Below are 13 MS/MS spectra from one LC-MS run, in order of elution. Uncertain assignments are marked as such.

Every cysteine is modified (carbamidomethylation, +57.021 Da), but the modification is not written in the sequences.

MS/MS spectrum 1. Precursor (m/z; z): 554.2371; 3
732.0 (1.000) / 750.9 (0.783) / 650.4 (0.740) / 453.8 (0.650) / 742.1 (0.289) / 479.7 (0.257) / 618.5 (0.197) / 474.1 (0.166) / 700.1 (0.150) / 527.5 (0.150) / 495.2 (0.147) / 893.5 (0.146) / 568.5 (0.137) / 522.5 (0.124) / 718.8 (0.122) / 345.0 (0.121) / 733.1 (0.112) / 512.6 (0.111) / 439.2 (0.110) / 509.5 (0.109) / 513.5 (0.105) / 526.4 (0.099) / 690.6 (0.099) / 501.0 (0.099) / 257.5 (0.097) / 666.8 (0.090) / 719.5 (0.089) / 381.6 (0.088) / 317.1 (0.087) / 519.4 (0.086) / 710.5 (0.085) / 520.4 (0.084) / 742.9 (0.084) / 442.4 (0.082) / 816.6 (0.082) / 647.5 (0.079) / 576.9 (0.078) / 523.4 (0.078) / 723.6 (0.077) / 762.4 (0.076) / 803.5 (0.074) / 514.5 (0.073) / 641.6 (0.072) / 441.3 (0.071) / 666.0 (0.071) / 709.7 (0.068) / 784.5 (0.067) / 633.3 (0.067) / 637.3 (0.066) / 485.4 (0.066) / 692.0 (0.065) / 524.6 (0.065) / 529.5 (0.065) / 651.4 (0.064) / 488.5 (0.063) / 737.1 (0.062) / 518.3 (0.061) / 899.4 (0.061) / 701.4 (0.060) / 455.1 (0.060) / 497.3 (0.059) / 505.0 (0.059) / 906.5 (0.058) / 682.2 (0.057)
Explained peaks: 381.6 -> y6(2+), 439.2 -> y7(2+), 512.6 -> y8(2+), 576.9 -> y9(2+), 637.3 -> b4, 647.5 -> y5, 762.4 -> y6, 899.4 -> b6
Putative IDs:
1. [Formyl]-WYMQFDDDEKQK 40%

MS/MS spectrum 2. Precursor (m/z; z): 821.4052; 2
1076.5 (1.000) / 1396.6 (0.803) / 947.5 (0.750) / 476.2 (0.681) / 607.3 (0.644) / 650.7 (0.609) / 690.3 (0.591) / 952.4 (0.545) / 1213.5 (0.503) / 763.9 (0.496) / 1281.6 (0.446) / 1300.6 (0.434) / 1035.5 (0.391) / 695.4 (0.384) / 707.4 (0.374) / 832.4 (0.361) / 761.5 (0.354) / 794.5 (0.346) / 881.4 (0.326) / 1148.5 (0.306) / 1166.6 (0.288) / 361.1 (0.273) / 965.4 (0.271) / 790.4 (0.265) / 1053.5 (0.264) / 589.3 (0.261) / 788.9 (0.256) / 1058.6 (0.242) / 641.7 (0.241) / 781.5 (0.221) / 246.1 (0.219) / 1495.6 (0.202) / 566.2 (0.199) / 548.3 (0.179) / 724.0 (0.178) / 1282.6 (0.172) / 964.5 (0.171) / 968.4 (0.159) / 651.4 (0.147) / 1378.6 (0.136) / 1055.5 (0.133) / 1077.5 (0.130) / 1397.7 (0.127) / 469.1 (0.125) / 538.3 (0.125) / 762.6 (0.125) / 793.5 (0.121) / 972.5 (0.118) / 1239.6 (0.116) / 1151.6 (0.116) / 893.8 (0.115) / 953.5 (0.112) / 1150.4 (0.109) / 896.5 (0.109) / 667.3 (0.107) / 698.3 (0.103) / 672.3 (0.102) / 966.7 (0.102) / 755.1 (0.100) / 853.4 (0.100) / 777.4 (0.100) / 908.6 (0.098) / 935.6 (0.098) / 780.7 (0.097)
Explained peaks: 246.1 -> y2, 361.1 -> y3, 476.2 -> y4, 538.3 -> a5, 548.3 -> b5-H2O, 566.2 -> b5, 589.3 -> y5, 607.3 -> y11(2+), 650.7 -> y12(2+), 667.3 -> a6, 672.3 -> y6-H2O, 690.3 -> y6, 695.4 -> b6, 707.4 -> y13(2+), 755.1 -> y14-H2O(2+), 761.5 -> y7, 762.6 -> y7 13C, 763.9 -> y14(2+), 832.4 -> y8, 853.4 -> a8, 881.4 -> b8, 947.5 -> y9, 952.4 -> b9, 953.5 -> b9 13C, 1035.5 -> b10-H2O, 1053.5 -> b10, 1076.5 -> y10, 1077.5 -> y10 13C, 1148.5 -> b11-H2O, 1166.6 -> b11, 1213.5 -> y11, 1281.6 -> b12, 1300.6 -> y12, 1378.6 -> b13-H2O, 1396.6 -> b13, 1397.7 -> b13 13C, 1495.6 -> b14
Putative IDs:
1. DLLSHEDAATLN[Deamidated]DVK 99%

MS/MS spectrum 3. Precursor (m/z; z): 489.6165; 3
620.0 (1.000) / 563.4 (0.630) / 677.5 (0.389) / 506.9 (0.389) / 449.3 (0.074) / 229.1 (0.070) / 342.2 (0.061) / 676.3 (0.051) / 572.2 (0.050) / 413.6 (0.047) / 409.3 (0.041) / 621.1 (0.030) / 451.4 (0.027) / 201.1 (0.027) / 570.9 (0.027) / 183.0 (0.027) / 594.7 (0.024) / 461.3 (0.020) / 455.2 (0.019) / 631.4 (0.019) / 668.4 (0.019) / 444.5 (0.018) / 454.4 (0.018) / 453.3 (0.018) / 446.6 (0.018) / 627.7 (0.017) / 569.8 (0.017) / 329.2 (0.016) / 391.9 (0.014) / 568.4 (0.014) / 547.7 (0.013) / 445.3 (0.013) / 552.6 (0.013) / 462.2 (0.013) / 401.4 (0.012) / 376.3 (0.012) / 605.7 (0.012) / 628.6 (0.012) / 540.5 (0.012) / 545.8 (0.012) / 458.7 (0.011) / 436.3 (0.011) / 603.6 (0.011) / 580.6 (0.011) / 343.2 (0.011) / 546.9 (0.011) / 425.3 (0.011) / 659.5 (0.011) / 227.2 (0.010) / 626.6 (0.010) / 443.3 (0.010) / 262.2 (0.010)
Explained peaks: 201.1 -> a2, 229.1 -> b2, 342.2 -> b3, 449.3 -> y8(2+), 506.9 -> y9(2+), 563.4 -> y10(2+), 620.0 -> y11(2+), 677.5 -> y12(2+)
Putative IDs:
1. IDILDS[Formyl]ALLRPGR 90%

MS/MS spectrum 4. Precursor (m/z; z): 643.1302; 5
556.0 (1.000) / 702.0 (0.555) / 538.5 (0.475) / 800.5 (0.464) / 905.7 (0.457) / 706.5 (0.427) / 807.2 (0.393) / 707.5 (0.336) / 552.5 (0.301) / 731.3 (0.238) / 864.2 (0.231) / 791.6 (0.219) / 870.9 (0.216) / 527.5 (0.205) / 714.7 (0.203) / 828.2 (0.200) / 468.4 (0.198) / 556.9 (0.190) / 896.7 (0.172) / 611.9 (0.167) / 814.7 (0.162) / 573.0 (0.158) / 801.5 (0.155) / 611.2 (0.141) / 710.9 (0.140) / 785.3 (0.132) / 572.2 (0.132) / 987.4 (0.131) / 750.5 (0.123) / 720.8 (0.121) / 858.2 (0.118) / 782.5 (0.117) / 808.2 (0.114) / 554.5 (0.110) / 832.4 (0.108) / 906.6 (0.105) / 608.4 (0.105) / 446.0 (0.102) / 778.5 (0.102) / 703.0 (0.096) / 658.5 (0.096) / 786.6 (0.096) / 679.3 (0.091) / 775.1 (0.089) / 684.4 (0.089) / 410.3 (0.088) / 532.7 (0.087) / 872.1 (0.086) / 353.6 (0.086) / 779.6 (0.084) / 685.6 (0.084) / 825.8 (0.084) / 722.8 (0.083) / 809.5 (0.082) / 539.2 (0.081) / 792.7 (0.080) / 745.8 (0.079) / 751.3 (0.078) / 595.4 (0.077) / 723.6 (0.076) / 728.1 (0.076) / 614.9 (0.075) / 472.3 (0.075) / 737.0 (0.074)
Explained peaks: 556.0 -> y10(2+), 702.0 -> y12(2+), 706.5 -> y6, 800.5 -> b16(2+), 807.2 -> y14(2+), 905.7 -> b18(2+), 987.4 -> b10-H2O or b19(2+)
Putative IDs:
1. TTGIVMDS[Formyl]GDGVTHTVPIYEGYALPHAILR 20%
2. T[Formyl]TGIVMDSGDGVTHTVPIYEGYALPHAILR 15%
3. TT[Formyl]GIVMDSGDGVTHTVPIYEGYALPHAILR 15%
4. TTGIVMDSGDGVT[Formyl]HTVPIYEGYALPHAILR 10%

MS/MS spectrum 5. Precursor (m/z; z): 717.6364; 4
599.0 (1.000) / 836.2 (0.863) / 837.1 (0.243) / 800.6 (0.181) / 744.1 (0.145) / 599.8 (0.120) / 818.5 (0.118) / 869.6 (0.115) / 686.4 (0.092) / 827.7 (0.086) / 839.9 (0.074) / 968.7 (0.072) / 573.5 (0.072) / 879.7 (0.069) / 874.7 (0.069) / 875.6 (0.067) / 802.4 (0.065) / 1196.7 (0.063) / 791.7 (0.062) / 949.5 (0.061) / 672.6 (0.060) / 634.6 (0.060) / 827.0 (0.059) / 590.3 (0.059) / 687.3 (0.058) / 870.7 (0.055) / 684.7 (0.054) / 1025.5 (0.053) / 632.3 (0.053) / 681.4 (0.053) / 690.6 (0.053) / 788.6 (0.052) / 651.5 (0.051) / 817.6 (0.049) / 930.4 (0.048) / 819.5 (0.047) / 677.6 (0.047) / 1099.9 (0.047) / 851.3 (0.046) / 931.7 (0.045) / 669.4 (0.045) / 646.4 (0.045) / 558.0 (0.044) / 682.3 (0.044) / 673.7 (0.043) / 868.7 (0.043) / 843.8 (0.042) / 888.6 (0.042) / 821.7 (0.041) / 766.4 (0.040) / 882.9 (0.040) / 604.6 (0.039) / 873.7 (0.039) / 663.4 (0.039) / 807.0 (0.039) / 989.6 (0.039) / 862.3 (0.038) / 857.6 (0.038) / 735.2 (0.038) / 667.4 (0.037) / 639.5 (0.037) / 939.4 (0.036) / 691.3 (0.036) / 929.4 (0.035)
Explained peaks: 599.0 -> y11(2+), 632.3 -> y6, 744.1 -> b14(2+), 800.6 -> b15(2+), 818.5 -> y7, 819.5 -> y7 13C, 827.7 -> y16(2+), 836.2 -> b16(2+), 869.6 -> b8, 870.7 -> b8 13C, 931.7 -> y8
Putative IDs:
1. KINELTGIKESDTGLAPPALWDLAADK selected as M+1 85%

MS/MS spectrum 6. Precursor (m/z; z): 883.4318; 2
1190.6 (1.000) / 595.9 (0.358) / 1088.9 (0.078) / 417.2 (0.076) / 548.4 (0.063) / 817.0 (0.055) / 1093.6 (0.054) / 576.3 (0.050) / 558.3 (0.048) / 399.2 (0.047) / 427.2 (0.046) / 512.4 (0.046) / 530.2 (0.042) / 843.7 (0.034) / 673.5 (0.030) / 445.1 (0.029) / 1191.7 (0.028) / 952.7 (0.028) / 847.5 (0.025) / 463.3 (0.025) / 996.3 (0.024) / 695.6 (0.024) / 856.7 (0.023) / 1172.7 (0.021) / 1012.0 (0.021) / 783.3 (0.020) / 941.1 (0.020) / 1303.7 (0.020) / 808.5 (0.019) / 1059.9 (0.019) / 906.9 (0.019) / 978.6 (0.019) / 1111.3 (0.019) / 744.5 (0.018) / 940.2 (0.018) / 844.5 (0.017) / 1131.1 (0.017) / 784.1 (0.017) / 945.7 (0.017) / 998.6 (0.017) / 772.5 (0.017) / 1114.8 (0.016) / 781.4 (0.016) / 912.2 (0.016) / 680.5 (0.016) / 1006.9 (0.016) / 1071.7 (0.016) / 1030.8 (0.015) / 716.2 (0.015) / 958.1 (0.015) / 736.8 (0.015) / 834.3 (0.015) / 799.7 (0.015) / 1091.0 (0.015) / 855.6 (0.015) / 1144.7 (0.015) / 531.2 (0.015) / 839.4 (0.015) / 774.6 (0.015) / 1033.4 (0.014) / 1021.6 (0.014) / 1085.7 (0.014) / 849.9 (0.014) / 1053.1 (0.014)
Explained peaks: 445.1 -> b4-H2O, 463.3 -> b4, 530.2 -> y4-H2O, 531.2 -> y4-H2O 13C, 558.3 -> b5-H2O, 576.3 -> b5, 595.9 -> y10(2+), 673.5 -> b6, 695.6 -> y5, 1093.6 -> y9, 1172.7 -> y10-H2O, 1190.6 -> y10, 1191.7 -> y10 13C
Putative IDs:
1. SIS[Formyl]FIPPDGEFELMR 55%
2. [Formyl]-SISFIPPDGEFELMR 20%
3. S[Formyl]ISFIPPDGEFELMR 10%

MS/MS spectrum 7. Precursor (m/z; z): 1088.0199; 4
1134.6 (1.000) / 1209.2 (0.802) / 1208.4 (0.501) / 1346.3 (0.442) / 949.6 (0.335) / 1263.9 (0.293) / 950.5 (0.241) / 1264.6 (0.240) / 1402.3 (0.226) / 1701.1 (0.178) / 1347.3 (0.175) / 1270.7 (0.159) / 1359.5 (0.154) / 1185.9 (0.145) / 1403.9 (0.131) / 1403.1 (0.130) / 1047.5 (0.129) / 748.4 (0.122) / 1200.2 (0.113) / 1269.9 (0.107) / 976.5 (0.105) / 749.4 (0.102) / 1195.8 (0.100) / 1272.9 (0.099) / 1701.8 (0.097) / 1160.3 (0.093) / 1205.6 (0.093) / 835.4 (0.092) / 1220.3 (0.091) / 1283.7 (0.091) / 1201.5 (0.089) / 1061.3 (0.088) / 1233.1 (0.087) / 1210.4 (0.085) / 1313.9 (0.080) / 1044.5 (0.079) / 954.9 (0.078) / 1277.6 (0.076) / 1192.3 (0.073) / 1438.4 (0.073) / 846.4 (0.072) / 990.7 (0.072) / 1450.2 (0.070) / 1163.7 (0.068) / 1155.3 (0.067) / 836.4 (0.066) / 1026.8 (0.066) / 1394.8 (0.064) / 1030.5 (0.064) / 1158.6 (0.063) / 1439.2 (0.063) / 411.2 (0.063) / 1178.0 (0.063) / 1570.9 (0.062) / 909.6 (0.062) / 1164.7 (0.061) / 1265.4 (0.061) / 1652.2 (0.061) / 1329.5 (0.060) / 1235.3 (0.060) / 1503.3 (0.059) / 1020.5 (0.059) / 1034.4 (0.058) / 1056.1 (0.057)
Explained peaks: 748.4 -> y7, 949.6 -> b9, 950.5 -> b9 13C, 976.5 -> y9, 1030.5 -> y10-NH3, 1047.5 -> y10, 1061.3 -> b20(2+), 1155.3 -> b22(2+), 1220.3 -> b34(3+), 1402.3 -> y25(2+), 1503.3 -> y27(2+)
Putative IDs:
1. HSNALVDVLPPEADSSIMMLTSDQKPDVM[Oxidation]YADIGGMDIQK selected as M+1 80%

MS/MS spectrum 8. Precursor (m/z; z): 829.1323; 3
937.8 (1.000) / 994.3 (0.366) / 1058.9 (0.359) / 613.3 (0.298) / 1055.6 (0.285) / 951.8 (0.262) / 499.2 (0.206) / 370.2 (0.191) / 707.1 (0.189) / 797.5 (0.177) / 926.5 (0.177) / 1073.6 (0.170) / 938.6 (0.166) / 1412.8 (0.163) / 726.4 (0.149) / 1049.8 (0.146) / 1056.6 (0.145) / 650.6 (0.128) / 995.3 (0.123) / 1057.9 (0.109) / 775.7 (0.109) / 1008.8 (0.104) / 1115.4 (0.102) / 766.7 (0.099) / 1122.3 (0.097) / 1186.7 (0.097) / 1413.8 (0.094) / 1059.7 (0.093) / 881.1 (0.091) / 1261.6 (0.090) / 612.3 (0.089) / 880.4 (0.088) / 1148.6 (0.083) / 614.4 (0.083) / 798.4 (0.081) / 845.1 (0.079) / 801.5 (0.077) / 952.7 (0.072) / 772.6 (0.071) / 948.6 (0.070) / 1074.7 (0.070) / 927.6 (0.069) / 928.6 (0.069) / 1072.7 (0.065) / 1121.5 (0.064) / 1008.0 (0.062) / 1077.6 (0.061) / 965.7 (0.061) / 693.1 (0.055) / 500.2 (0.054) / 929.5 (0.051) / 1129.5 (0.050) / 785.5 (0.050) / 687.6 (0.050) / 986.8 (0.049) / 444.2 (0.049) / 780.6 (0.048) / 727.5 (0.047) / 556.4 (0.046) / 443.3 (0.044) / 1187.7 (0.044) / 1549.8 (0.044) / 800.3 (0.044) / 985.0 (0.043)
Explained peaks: 370.2 -> b3, 443.3 -> y4, 499.2 -> b4, 500.2 -> b4 13C, 556.4 -> y5, 612.3 -> b5, 613.3 -> y6, 614.4 -> y6 13C, 650.6 -> b11(2+), 707.1 -> y13(2+) or b12(2+), 726.4 -> y7, 727.5 -> y7 13C, 775.7 -> y14(2+), 797.5 -> y8, 798.4 -> y8 13C, 845.1 -> b14(2+), 926.5 -> y9, 927.6 -> y9 13C, 937.8 -> y17(2+), 965.7 -> b17(2+), 985.0 -> y18-H2O(2+), 994.3 -> y18(2+), 1055.6 -> b9-H2O or y10-H2O, 1057.9 -> b19(2+), 1058.9 -> y19(2+), 1073.6 -> y10 or b9, 1115.4 -> y20(2+), 1121.5 -> b20(2+), 1186.7 -> y11, 1187.7 -> y11 13C, 1412.8 -> y13 or b12, 1549.8 -> y14
Putative IDs:
1. [Formyl]-EVIELPVKHPELFEALGIAQPK 85%

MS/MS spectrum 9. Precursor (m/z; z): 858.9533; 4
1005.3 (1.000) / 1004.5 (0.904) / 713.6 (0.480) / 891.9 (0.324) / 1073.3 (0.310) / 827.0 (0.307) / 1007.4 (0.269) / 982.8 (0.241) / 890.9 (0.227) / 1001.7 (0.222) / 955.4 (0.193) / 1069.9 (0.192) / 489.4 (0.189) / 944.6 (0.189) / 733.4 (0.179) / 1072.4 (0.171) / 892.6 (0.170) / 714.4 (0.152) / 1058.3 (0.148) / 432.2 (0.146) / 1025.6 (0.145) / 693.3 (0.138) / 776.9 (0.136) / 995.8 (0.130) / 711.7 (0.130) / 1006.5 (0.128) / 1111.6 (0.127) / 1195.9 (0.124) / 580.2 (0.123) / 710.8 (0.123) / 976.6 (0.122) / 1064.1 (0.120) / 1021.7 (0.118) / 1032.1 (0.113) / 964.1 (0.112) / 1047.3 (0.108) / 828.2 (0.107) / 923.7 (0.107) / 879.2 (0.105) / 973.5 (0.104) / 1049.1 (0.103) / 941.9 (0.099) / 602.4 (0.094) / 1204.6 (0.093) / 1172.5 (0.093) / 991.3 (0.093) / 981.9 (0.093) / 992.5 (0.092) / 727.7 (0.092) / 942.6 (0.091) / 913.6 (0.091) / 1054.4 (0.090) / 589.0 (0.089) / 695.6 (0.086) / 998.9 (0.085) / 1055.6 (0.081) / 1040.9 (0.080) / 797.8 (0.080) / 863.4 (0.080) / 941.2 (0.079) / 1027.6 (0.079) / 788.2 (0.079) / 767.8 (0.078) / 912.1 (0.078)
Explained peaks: 432.2 -> y4, 489.4 -> y5, 602.4 -> y6, 711.7 -> b13(2+), 713.6 -> y13(2+), 733.4 -> y7, 776.9 -> b14(2+), 891.9 -> y16(2+), 941.2 -> y17(2+), 955.4 -> b17(2+), 1004.5 -> b18(2+), 1025.6 -> y9, 1172.5 -> y21(2+), 1204.6 -> b22(2+)
Putative IDs:
1. ILPN[Deamidated]KVDPLVSLMMVEKVPDSTYEMIGGLDK 70%

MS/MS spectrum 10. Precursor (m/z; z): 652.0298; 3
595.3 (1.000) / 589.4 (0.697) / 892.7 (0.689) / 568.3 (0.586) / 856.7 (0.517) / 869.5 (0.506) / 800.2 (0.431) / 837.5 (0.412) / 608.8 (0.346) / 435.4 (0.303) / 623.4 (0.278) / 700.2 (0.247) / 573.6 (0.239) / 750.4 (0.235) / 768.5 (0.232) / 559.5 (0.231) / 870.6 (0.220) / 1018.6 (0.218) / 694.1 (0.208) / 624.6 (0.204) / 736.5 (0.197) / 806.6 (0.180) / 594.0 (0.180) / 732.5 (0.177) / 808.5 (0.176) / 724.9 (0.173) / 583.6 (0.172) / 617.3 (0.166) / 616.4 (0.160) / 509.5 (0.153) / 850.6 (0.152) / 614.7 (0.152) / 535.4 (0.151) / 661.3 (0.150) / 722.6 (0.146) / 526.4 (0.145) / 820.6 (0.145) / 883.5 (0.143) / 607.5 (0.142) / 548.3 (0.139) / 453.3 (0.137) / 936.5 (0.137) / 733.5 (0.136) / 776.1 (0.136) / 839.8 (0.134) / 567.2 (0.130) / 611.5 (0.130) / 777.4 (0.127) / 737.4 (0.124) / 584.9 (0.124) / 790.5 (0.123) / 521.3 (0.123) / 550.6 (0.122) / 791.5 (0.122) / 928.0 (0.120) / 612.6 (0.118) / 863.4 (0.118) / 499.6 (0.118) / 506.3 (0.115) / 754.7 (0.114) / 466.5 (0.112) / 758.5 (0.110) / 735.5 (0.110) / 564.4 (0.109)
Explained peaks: 453.3 -> b8(2+), 506.3 -> y4, 559.5 -> b10(2+), 724.9 -> b13(2+), 750.4 -> y6, 790.5 -> b14(2+) or b7-H2O, 808.5 -> b7, 837.5 -> y7, 850.6 -> y15(2+), 936.5 -> y8, 1018.6 -> b9
Putative IDs:
1. [Formyl]-ILPNKVDPLVSLMMVEK 80%

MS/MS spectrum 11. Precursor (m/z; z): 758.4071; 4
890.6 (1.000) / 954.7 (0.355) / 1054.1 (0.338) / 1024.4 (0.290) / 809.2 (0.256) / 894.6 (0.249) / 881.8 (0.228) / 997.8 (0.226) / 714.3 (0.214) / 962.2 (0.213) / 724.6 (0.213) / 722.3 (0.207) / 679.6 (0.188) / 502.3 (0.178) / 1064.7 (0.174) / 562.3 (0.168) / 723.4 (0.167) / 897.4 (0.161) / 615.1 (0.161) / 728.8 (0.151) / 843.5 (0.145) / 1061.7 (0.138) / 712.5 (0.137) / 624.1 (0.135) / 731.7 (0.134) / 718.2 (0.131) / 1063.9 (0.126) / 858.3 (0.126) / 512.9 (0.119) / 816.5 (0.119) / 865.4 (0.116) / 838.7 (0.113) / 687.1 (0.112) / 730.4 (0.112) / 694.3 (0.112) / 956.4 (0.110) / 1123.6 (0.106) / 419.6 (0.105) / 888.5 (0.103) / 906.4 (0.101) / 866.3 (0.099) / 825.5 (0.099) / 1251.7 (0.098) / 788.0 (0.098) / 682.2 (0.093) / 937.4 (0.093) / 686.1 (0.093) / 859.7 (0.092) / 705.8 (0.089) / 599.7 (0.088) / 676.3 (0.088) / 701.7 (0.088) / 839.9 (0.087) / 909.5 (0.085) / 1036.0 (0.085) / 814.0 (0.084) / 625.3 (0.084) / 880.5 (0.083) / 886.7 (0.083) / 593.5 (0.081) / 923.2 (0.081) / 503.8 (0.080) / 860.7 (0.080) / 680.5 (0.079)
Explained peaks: 502.3 -> y4, 512.9 -> b10(2+), 562.3 -> b11(2+), 724.6 -> b14(2+), 825.5 -> y7-H2O, 843.5 -> y7, 890.6 -> y16(2+), 909.5 -> b9, 954.7 -> y17(2+), 956.4 -> y8, 1024.4 -> b10, 1061.7 -> y19(2+), 1123.6 -> b11, 1251.7 -> b12
Putative IDs:
1. [Formyl]-AHVTLGCAADVQPVQTGLDLLDILQQVK 20%
2. AHVT[Formyl]LGCAADVQPVQTGLDLLDILQQVK 10%

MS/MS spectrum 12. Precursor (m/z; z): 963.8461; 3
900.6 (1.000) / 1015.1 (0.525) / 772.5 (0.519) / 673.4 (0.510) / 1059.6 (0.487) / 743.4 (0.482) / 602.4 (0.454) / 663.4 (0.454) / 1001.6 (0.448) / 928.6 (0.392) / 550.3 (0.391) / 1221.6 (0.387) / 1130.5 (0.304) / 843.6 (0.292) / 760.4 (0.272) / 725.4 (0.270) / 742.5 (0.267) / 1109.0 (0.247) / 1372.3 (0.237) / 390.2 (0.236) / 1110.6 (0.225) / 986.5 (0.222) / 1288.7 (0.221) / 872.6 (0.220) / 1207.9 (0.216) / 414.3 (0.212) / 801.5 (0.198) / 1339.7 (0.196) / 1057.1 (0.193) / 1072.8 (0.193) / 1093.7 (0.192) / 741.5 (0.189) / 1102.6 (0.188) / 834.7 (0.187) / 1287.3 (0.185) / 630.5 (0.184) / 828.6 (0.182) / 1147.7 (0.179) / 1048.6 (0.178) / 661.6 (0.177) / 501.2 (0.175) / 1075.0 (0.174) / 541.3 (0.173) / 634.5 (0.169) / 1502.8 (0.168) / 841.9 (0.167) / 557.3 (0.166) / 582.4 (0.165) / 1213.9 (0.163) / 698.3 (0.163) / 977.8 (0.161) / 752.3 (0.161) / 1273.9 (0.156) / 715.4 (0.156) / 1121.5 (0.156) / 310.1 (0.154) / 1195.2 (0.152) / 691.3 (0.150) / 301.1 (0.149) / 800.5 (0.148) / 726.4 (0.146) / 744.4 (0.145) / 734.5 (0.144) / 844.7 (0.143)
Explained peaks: 501.2 -> y5 or y11(2+), 541.3 -> b6, 602.4 -> y6, 673.4 -> y7, 741.5 -> b8, 772.5 -> y8, 801.5 -> b16(2+), 843.6 -> y9, 844.7 -> y9 13C, 900.6 -> y10, 986.5 -> b20-H2O(2+), 1001.6 -> y11, 1015.1 -> b21-H2O(2+), 1059.6 -> b22(2+), 1075.0 -> y22(2+), 1102.6 -> y12, 1109.0 -> b23(2+), 1110.6 -> b11, 1195.2 -> b25(2+), 1221.6 -> b26-H2O(2+), 1287.3 -> b27(2+), 1288.7 -> y14, 1339.7 -> b14, 1372.3 -> b29(2+), 1502.8 -> b15
Putative IDs:
1. SGDAPITVQQLGTAYVS[Formyl]ATTGAVATALGLK 20%
2. SGDAPITVQQLGTAYVSAT[Formyl]TGAVATALGLK 15%

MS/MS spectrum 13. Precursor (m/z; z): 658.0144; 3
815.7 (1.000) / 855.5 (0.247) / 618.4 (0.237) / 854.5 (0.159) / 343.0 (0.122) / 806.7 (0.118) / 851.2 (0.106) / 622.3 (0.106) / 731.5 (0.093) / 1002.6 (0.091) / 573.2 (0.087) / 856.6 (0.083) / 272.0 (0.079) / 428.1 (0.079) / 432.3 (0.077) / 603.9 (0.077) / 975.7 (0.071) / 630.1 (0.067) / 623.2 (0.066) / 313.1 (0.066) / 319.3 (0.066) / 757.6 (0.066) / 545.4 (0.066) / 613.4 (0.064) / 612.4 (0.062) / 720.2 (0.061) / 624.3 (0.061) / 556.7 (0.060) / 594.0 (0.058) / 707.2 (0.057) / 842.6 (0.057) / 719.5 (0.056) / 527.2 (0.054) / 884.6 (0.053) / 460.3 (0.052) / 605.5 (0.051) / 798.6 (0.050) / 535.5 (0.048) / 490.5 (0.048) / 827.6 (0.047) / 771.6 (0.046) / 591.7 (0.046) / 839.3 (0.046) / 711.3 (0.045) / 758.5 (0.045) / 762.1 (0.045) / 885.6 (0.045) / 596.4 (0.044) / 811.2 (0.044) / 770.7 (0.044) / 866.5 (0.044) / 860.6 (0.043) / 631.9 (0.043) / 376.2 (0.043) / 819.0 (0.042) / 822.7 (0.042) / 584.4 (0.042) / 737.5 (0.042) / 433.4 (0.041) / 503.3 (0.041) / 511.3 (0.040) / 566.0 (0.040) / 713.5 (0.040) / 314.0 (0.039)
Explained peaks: 319.3 -> y3, 343.0 -> b3, 432.3 -> y4, 503.3 -> y5, 511.3 -> b5, 618.4 -> y6, 713.5 -> y7-H2O, 731.5 -> y7, 737.5 -> b7, 806.7 -> y15-H2O(2+), 815.7 -> y15(2+), 851.2 -> y16(2+), 860.6 -> y8, 866.5 -> b8-H2O, 884.6 -> b8
Putative IDs:
1. [Formyl]-ENAPAIIFIDEIDAIATK 85%

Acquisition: The study covers Mus musculus and Rattus norvegicus. The sample: material: brain membrane fraction; treatment: affinity purification with anti-NRX1-3; method: Orbitrap Elite, CID top10. Proteins were subjected to digestion with trypsin. Fragmentation used: CID. Fragments were measured at unit resolution, so match them within 0.5 m/z.